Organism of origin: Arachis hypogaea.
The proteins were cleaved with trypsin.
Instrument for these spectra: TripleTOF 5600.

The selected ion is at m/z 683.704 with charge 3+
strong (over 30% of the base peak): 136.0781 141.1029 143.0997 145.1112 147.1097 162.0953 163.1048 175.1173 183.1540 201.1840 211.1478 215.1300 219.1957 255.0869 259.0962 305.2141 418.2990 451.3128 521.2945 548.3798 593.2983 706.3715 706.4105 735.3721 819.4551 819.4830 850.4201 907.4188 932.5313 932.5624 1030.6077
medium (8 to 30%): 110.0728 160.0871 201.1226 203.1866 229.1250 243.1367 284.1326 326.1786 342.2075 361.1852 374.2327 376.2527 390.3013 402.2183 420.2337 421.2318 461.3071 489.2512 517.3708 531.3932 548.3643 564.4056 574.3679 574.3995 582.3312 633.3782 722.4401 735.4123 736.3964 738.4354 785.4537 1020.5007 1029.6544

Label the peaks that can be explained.
y1	175.12
y3-NH3	402.22
y4-NH3	489.25
b2	521.29
y5	593.30
y13-H2O^2	706.37
b4	735.37
y7	819.48
b5	850.42
b6	907.42
y8	932.56
b7	1020.50

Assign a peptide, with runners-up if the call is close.
[+304.2054]-SEVDN[+0.9840]GLPIIISSPFR
Assignment confidence: confident